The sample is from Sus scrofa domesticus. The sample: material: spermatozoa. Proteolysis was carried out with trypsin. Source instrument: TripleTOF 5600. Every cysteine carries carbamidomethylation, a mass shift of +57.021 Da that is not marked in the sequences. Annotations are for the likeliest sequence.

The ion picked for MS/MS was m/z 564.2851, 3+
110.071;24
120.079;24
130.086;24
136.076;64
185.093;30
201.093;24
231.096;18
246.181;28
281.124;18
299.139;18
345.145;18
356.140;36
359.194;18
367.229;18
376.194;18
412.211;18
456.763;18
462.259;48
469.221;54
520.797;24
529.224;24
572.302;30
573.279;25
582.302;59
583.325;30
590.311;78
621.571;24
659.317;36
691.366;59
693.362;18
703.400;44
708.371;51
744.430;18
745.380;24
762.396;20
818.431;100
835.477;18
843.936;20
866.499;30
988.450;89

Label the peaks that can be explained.
246.181 y2, 462.259 y4, 590.311 y5, 703.400 y6, 818.431 y7, 356.140 b3, 469.221 b4, 582.302 b5, 745.380 b6, 988.450 b8, 130.086 y1-NH3, 572.302 y5-H2O, 573.279 y5-NH3, 110.071 Imm-H, 136.076 Imm-Y

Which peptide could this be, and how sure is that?
#1 SMHLLYQDIQSEVK, 99%